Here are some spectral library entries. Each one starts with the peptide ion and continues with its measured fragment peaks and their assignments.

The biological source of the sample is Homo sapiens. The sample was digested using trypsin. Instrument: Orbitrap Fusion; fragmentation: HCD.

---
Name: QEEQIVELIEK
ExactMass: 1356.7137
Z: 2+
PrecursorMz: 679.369
peakList:
- {mz: 101.071, intensity: 44, label: "a1"}
- {mz: 102.055, intensity: 45, label: "immonium E"}
- {mz: 110.072, intensity: 21}
- {mz: 120.081, intensity: 47}
- {mz: 129.066, intensity: 16}
- {mz: 129.102, intensity: 72, label: "y1-H2O"}
- {mz: 130.087, intensity: 22, label: "y1-NH3"}
- {mz: 131.118, intensity: 47}
- {mz: 136.076, intensity: 35}
- {mz: 147.113, intensity: 55, label: "y1"}
- {mz: 173.128, intensity: 41}
- {mz: 175.119, intensity: 24}
- {mz: 195.076, intensity: 14}
- {mz: 201.123, intensity: 37}
- {mz: 212.103, intensity: 14}
- {mz: 213.087, intensity: 29}
- {mz: 225.123, intensity: 24, label: "internal-EL-H2O"}
- {mz: 230.114, intensity: 26, label: "a2"}
- {mz: 240.098, intensity: 36, label: "b2-H2O"}
- {mz: 241.081, intensity: 42, label: "b2-NH3"}
- {mz: 242.150, intensity: 100, label: "internal-QI"}
- {mz: 243.135, intensity: 13, label: "internal-EL"}
- {mz: 258.109, intensity: 41, label: "b2"}
- {mz: 258.145, intensity: 32, label: "y2-H2O"}
- {mz: 276.156, intensity: 34, label: "y2"}
- {mz: 325.188, intensity: 13}
- {mz: 342.203, intensity: 19, label: "internal-IVE"}
- {mz: 345.104, intensity: 18}
- {mz: 369.140, intensity: 13, label: "b3-H2O"}
- {mz: 370.123, intensity: 20, label: "b3-NH3"}
- {mz: 387.151, intensity: 28, label: "b3"}
- {mz: 389.239, intensity: 28, label: "y3"}
- {mz: 455.287, intensity: 13, label: "internal-IVEL"}
- {mz: 498.184, intensity: 29, label: "b4-NH3"}
- {mz: 502.325, intensity: 28, label: "y4"}
- {mz: 537.277, intensity: 14}
- {mz: 594.331, intensity: 14}
- {mz: 604.368, intensity: 14}
- {mz: 611.264, intensity: 15, label: "b5-NH3"}
- {mz: 613.352, intensity: 14, label: "y5-H2O"}
- {mz: 631.367, intensity: 43, label: "y5"}
- {mz: 661.369, intensity: 15}
- {mz: 670.359, intensity: 84, label: "prec-H2O++"}
- {mz: 717.456, intensity: 16}
- {mz: 730.435, intensity: 82, label: "y6"}
- {mz: 731.448, intensity: 16}
- {mz: 756.954, intensity: 15}
- {mz: 758.416, intensity: 17}
- {mz: 759.427, intensity: 20}
- {mz: 796.946, intensity: 13}
- {mz: 812.396, intensity: 19}
- {mz: 827.456, intensity: 25}
- {mz: 830.531, intensity: 13}
- {mz: 838.390, intensity: 26, label: "b7-H2O"}
- {mz: 843.519, intensity: 38, label: "y7"}
- {mz: 901.574, intensity: 14}
- {mz: 951.475, intensity: 24, label: "b8-H2O"}
- {mz: 954.539, intensity: 12}
- {mz: 971.574, intensity: 13, label: "y8"}
- {mz: 1001.576, intensity: 15}
- {mz: 1016.595, intensity: 33}
- {mz: 1064.566, intensity: 12, label: "b9-H2O"}
- {mz: 1100.615, intensity: 30, label: "y9"}
- {mz: 1115.668, intensity: 61}
Probability correct: 0.99